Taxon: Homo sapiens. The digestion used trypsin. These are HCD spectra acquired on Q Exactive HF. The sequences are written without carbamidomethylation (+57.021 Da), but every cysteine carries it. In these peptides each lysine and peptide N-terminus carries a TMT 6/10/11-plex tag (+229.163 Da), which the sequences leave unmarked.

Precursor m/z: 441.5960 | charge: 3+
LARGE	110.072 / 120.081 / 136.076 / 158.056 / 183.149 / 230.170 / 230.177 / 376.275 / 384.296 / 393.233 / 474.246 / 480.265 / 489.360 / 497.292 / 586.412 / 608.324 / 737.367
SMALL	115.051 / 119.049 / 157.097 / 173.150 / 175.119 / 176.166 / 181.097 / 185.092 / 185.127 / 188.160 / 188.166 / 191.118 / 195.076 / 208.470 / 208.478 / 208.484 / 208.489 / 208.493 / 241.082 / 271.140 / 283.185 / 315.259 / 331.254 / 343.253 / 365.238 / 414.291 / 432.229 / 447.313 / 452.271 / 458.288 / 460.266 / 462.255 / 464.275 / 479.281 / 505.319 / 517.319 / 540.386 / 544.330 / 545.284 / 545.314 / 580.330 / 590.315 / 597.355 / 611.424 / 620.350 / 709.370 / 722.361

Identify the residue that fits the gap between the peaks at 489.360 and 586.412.
The gap equals 97.052 and corresponds to proline (P), which has a residue mass of 97.053.

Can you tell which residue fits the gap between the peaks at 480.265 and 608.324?
Peak-to-peak difference 128.059; matches glutamine (Q), residue mass 128.059.

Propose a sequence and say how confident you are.
YSQEPIK (0.99)

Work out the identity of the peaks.
376.275 -> y1, 489.360 -> y2, 586.412 -> y3, 393.233 -> b1, 480.265 -> b2, 608.324 -> b3, 737.367 -> b4, 462.255 -> b2-H2O, 590.315 -> b3-H2O, 365.238 -> a1, 452.271 -> a2, 580.330 -> a3, 709.370 -> a4, 136.076 -> Y immonium, 230.170 -> whole tag

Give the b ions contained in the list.
b1, b2, b3 and b4.